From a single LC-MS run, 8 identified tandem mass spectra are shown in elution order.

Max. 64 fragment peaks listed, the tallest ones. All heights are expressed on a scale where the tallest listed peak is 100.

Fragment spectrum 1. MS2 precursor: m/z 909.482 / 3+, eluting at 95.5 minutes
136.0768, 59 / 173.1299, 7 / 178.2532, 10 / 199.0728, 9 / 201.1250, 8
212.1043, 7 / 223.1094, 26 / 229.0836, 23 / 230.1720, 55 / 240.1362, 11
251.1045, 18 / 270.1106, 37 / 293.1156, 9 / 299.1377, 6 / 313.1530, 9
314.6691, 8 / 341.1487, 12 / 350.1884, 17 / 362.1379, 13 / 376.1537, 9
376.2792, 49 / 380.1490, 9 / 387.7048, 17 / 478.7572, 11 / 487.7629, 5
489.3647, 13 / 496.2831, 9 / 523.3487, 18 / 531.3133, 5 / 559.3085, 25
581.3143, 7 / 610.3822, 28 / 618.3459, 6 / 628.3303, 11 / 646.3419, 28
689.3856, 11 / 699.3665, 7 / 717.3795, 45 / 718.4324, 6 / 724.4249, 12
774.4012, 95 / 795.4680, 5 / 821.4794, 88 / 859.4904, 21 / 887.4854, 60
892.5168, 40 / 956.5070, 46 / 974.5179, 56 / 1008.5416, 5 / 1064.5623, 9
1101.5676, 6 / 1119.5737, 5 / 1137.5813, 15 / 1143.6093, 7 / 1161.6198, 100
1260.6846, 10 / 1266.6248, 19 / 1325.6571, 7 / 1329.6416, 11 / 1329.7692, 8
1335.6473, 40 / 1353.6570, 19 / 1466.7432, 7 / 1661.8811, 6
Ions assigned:
y1 +K[+229.1629] 376.2792
y2 +F 523.3487
y3 +S 610.3822
y4 +N 724.4249
y5 +P 821.4794
y6 +A 892.5168
y8 +GD 1064.5623
y9 +P 1161.6198
y9++ 581.3143
y10 +V 1260.6846
b4 559.3085
b5 +S 646.3419
b6 +A 717.3795
b7 +G 774.4012
b8 +L 887.4854
b9 +S 974.5179
b10 +Y 1137.5813
b11 +E 1266.6248
b12 +S 1353.6570
b13 +I 1466.7432
y9-H2O 1143.6093
b5-H2O 628.3303
b6-H2O 699.3665
b9-H2O 956.5070
b10-H2O 1119.5737
b12-H2O 1335.6473
a4 531.3133
a5 618.3459
a6 689.3856
a8 859.4904
a12 1325.6571
internal LS-CO 173.1299
internal LS 201.1250
internal PN 212.1043
internal SY-CO 223.1094
internal SY 251.1045
internal PGD 270.1106
internal YE 293.1156
internal PNS 299.1377
internal PGDA 341.1487
internal SYE-H2O 362.1379
internal SYE 380.1490
immonium Y 136.0768
tag ion 230.1720
Best match: [+229.1629]-SGGQSAGLSYESIVPGDAPNSFK[+229.1629]
Confidence: 99%
Monoisotopic mass: 2725.3965 Da
Organism: Desulfitobacterium hafniense

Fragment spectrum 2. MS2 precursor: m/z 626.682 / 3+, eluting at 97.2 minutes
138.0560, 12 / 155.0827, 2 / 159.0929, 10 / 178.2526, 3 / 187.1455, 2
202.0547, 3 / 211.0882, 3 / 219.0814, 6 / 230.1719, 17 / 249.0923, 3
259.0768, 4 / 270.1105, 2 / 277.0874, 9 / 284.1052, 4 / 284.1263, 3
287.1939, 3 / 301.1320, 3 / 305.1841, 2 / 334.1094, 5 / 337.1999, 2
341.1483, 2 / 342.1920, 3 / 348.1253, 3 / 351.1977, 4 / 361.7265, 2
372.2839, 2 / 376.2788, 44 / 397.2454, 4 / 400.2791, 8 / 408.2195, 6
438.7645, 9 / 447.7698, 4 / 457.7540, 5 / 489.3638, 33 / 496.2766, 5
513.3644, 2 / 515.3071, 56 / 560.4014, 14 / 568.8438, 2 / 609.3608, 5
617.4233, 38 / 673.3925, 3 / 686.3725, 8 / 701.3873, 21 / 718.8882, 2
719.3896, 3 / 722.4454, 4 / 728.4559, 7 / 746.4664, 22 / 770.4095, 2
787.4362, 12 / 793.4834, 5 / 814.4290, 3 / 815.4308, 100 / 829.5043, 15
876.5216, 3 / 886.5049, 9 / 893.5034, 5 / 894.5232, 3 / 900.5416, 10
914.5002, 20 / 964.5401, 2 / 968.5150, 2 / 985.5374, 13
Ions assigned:
y1 +K[+229.1629] 376.2788
y2 +L 489.3638
y3 +A 560.4014
y4 +G 617.4233
y5 +E 746.4664
y6 +M[+15.9949] 893.5034
y7 +A 964.5401
b1 +[+229.1629]-G 287.1939
b2 +L 400.2791
b3 +D 515.3071
b4 +W 701.3873
b5 +N 815.4308
b6 +V 914.5002
b7 +A 985.5374
y5-H2O 728.4559
y6-CH4SO 829.5043
y7-CH4SO 900.5416
b7-NH3 968.5150
a2 372.2839
a4 673.3925
a5 787.4362
a6 886.5049
internal AM[+15.9949] 219.0814
internal M[+15.9949]E-CO 249.0923
internal M[+15.9949]E-H2O 259.0768
internal M[+15.9949]E 277.0874
internal WN 301.1320
internal M[+15.9949]EG 334.1094
internal AM[+15.9949]E 348.1253
immonium W 159.0929
tag ion 230.1719
Best match: [+229.1629]-GLDWNVAM[+15.9949]EGALK[+229.1629]
Confidence: 99%
Monoisotopic mass: 1877.0123 Da
Organism: Desulfitobacterium hafniense

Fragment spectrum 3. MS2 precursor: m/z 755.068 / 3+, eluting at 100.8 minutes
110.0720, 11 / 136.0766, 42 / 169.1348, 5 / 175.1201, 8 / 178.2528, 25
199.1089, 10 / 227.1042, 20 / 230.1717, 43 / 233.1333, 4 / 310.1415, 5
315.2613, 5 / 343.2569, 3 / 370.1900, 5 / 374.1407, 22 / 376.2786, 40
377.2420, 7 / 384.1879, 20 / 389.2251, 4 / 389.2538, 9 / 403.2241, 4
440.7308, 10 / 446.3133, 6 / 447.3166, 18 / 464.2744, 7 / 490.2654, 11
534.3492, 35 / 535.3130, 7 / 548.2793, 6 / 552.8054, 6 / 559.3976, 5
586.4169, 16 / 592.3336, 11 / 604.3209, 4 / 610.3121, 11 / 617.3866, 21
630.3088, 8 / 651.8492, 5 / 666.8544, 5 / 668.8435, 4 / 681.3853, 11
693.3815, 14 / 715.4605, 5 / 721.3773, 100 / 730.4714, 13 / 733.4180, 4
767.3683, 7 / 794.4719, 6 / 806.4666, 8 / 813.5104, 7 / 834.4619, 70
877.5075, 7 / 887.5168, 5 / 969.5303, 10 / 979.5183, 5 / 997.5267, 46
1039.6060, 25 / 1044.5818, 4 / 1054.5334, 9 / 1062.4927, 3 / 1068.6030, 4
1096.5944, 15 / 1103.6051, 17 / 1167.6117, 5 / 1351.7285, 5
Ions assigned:
y1 +K[+229.1629] 376.2786
y2 +A 447.3166
y3 +S 534.3492
y4 +M[+15.9949] 681.3853
y5 +L 794.4719
y8 +PEM[+15.9949] 1167.6117
b1 +[+229.1629]-F 377.2420
b2 +S 464.2744
b3 +A 535.3130
b4 +G 592.3336
b5 +E 721.3773
b6 +I 834.4619
b7 +Y 997.5267
b8 +V 1096.5944
y4-CH4SO 617.3866
y5-CH4SO 730.4714
y5-NH3++ 389.2251
y6-CH4SO 877.5075
y8-CH4SO 1103.6051
b7-H2O 979.5183
a5 693.3815
a6 806.4666
a7 969.5303
a8 1068.6030
internal PE-CO 199.1089
internal PE 227.1042
internal PEM[+15.9949] 374.1407
immonium Y 136.0766
tag ion 230.1717
Best match: [+229.1629]-FSAGEIYVPEM[+15.9949]LM[+15.9949]SAK[+229.1629]
Confidence: 99%
Monoisotopic mass: 2262.1682 Da
Organism: Desulfitobacterium hafniense

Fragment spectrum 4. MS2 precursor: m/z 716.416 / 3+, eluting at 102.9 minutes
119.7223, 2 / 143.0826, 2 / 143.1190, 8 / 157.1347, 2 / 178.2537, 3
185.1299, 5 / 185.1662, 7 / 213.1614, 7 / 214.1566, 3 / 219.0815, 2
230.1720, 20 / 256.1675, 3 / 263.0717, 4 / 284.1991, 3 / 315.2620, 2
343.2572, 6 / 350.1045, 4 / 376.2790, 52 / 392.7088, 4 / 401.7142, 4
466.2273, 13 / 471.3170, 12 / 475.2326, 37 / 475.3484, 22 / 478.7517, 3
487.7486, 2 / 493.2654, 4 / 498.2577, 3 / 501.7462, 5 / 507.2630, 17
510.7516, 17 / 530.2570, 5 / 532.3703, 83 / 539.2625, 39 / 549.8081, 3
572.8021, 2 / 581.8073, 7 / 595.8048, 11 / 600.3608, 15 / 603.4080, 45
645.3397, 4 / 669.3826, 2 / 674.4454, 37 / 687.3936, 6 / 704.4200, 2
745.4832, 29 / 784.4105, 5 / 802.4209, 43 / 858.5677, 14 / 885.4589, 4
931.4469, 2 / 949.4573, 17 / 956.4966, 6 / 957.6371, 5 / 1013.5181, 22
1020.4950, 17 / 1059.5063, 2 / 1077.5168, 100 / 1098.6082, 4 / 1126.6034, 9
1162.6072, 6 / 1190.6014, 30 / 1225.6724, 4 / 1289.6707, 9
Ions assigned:
y1 +K[+229.1629] 376.2790
y2 +V 475.3484
y3 +G 532.3703
y4 +A 603.4080
y5 +A 674.4454
y6 +A 745.4832
y7 +L 858.5677
y8 +V 957.6371
b1 +[+229.1629]-L 343.2572
b2 +Q 471.3170
b3 +E 600.3608
b4 +S 687.3936
b5 +D 802.4209
b6 +M[+15.9949] 949.4573
b7 +A 1020.4950
b8 +G 1077.5168
b9 +I 1190.6014
b10 +V 1289.6707
b4-H2O 669.3826
b5-H2O 784.4105
b6-CH4SO 885.4589
b6-H2O 931.4469
b7-CH4SO 956.4966
b8-CH4SO 1013.5181
b8-H2O 1059.5063
b9-CH4SO 1126.6034
b10-CH4SO 1225.6724
a1 315.2620
a9 1162.6072
internal AA 143.0826
internal LA-CO 157.1347
internal LA 185.1299
internal IV-CO 185.1662
internal IV 213.1614
internal M[+15.9949]A 219.0815
internal LAA 256.1675
internal DM[+15.9949] 263.0717
internal VLA 284.1991
internal SDM[+15.9949] 350.1045
tag ion 230.1720
Best match: [+229.1629]-LQESDM[+15.9949]AGIVLAAAGVK[+229.1629]
Confidence: 99%
Monoisotopic mass: 2146.2073 Da
Organism: Desulfitobacterium hafniense

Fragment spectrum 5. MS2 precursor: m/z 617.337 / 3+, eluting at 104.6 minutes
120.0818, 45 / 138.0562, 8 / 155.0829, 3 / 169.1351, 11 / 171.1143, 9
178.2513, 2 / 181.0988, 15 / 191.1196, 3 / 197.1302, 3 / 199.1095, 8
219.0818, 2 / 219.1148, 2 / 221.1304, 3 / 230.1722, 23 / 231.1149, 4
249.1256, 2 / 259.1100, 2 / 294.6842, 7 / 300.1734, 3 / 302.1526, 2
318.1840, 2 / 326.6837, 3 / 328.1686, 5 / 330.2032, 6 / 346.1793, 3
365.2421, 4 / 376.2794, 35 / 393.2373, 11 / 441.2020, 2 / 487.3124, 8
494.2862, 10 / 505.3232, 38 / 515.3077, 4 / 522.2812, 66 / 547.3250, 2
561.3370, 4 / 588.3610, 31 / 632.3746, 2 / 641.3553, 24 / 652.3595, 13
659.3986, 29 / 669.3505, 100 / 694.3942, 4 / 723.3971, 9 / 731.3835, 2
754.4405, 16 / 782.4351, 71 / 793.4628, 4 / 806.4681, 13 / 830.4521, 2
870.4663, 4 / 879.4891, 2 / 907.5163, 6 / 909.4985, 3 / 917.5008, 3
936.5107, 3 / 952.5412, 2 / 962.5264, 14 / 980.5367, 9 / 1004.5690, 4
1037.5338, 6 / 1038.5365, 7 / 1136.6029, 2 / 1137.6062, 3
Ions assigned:
y1 +K[+229.1629] 376.2794
y2 +E 505.3232
y3 +M[+15.9949] 652.3595
y3++ 326.6837
y4 +A 723.3971
y5 +F 870.4663
b1 +[+229.1629]-Y 393.2373
b2 +E 522.2812
b3 +F 669.3505
b4 +I 782.4351
b5 +P 879.4891
b6 +T 980.5367
y2-H2O 487.3124
y3-CH4SO 588.3610
y3-CH4SO++ 294.6842
y4-CH4SO 659.3986
y5-CH4SO 806.4681
y6-CH4SO 907.5163
y7-CH4SO 1004.5690
b6-H2O 962.5264
a1 365.2421
a2 494.2862
a3 641.3553
a4 754.4405
a6 952.5412
internal PT-CO 171.1143
internal PT-H2O 181.0988
internal FA-CO 191.1196
internal PT 199.1095
internal AM[+15.9949] 219.0818
internal FA 219.1148
internal TF-CO 221.1304
internal TF-H2O 231.1149
internal TF 249.1256
internal PTF-H2O 328.1686
internal PTF 346.1793
immonium F 120.0818
tag ion 230.1722
Best match: [+229.1629]-YEFIPTFAM[+15.9949]EK[+229.1629]
Confidence: 99%
Monoisotopic mass: 1848.9738 Da
Organism: Desulfitobacterium hafniense

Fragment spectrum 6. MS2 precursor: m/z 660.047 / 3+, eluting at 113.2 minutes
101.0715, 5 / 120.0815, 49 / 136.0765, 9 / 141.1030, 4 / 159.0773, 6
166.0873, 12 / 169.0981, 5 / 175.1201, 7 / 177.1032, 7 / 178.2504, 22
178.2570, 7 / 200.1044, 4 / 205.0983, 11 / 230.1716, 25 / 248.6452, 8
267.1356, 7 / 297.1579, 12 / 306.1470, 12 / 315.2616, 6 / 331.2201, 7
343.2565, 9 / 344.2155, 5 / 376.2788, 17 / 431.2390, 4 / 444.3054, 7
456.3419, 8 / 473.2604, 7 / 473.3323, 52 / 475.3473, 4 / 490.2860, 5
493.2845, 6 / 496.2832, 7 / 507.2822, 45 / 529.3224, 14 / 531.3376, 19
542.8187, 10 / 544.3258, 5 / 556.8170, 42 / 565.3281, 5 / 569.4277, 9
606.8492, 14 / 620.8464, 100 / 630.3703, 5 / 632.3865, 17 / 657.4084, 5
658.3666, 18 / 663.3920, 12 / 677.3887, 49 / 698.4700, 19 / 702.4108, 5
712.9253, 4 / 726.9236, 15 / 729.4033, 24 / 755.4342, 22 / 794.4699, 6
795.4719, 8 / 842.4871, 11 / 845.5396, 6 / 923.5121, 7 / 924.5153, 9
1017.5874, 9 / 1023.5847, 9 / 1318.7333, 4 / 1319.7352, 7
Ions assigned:
y1 +K[+229.1629] 376.2788
y2 +P 473.3323
b1 +[+229.1629]-I 343.2565
b2 +L 456.3419
b3 +L 569.4277
b4 +E 698.4700
b5 +F 845.5396
b7 +GD 1017.5874
a1 315.2616
immonium F 120.0815
tag ion 230.1716
Best match: [+229.1629]-ILLEFGDTGC[+57.0215]GIPK[+229.1629]
Confidence: 99%
Monoisotopic mass: 1977.1011 Da
Organism: Desulfitobacterium hafniense

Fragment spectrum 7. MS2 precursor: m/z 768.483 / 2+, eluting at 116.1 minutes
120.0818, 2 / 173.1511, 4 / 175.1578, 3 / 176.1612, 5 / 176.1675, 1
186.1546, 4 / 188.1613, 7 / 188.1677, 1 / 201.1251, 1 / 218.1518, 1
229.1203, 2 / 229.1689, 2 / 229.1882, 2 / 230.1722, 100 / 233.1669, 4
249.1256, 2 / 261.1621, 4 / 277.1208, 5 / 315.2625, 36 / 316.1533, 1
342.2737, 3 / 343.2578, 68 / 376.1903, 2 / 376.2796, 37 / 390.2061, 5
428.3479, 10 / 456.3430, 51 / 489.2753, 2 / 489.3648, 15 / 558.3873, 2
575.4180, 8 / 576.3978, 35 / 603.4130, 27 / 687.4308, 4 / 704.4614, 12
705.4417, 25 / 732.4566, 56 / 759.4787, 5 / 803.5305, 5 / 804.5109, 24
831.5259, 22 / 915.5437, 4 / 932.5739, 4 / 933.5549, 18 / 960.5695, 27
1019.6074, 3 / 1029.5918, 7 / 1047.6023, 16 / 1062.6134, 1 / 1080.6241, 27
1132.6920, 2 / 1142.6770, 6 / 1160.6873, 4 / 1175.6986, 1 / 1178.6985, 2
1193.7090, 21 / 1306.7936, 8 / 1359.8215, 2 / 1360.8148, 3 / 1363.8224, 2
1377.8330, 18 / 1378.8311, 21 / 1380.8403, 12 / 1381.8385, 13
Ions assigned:
y1 +K[+229.1629] 376.2796
y2 +L 489.3648
y3 +S 576.3978
y4 +E 705.4417
y5 +V 804.5109
y6 +E 933.5549
y7 +F 1080.6241
y8 +L 1193.7090
b1 +[+229.1629]-L 343.2578
b2 +L 456.3430
b3 +F 603.4130
b4 +E 732.4566
b5 +V 831.5259
b6 +E 960.5695
b7 +S 1047.6023
b8 +L 1160.6873
y3-H2O 558.3873
y4-H2O 687.4308
y6-H2O 915.5437
y7-H2O 1062.6134
y8-H2O 1175.6986
b7-H2O 1029.5918
b8-H2O 1142.6770
a1 315.2625
a2 428.3479
a3 575.4180
a4 704.4614
a5 803.5305
a6 932.5739
a7 1019.6074
a8 1132.6920
parent-H2O++ 759.4787
internal SL 201.1251
internal EV 229.1203
internal LF-CO 233.1669
internal FE-CO 249.1256
internal LF 261.1621
internal FE 277.1208
internal VES 316.1533
internal FEV 376.1903
internal LFE 390.2061
internal LFEV 489.2753
immonium F 120.0818
tag ion 230.1722
Best match: [+229.1629]-LLFEVESLK[+229.1629]
Confidence: 99%
Monoisotopic mass: 1534.9376 Da
Organism: Desulfitobacterium hafniense

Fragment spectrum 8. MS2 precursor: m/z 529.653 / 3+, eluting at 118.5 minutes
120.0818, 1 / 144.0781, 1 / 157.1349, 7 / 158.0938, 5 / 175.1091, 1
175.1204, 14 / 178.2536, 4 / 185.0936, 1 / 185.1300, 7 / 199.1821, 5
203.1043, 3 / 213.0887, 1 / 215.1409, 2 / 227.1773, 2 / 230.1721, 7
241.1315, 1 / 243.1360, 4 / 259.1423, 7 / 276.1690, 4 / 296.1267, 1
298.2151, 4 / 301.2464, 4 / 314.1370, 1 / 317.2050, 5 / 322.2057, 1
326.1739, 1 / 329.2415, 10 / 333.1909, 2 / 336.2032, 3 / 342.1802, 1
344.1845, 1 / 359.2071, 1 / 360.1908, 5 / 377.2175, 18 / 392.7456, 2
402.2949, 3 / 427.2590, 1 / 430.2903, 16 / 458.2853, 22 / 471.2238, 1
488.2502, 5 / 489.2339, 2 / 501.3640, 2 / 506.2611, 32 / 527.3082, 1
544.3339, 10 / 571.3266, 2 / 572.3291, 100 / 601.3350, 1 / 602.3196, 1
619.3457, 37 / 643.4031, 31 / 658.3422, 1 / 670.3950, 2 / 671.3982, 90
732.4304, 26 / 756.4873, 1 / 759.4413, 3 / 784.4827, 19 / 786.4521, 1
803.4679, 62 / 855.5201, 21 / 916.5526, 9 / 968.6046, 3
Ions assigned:
y1 +R 175.1204
y2 +T 276.1690
y3 +T 377.2175
y4 +E 506.2611
y5 +I 619.3457
y6 +L 732.4304
y7 +A 803.4679
y8 +I 916.5526
b1 +[+229.1629]-V 329.2415
b2 +E 458.2853
b3 +N 572.3291
b4 +V 671.3982
b5 +I 784.4827
b6 +A 855.5201
b7 +L 968.6046
y1-NH3 158.0938
y2-NH3 259.1423
y3-H2O 359.2071
y3-NH3 360.1908
y4-H2O 488.2502
y4-NH3 489.2339
y5-H2O 601.3350
y5-NH3 602.3196
a1 301.2464
a2 430.2903
a3 544.3339
a4 643.4031
a5 756.4873
internal IA-CO 157.1349
internal TT-CO 175.1091
internal TT-H2O 185.0936
internal IA 185.1300
internal LI-CO 199.1821
internal TT 203.1043
internal IE-CO 215.1409
internal LI 227.1773
internal IE 243.1360
internal IAL 298.2151
internal IET-H2O 326.1739
internal IET 344.1845
internal ALIE 427.2590
tag ion 230.1721
Best match: [+229.1629]-VENVIALIETTR
Confidence: 99%
Monoisotopic mass: 1585.9242 Da
Organism: Desulfitobacterium hafniense

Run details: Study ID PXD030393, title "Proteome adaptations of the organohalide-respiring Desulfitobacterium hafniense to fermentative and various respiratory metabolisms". The biological material was derived from Desulfitobacterium hafniense DCB-2. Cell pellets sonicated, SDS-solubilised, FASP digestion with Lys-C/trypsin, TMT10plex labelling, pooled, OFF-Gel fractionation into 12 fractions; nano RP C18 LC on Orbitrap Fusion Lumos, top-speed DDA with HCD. Conditions of this sample: strain: DCB-2; material: cells; extract: OFF-Gel peptide fraction; fraction: 02. Peptides were produced with trypsin as the protease. Fragmentation was carried out by HCD, with Orbitrap Fusion Lumos as the instrument.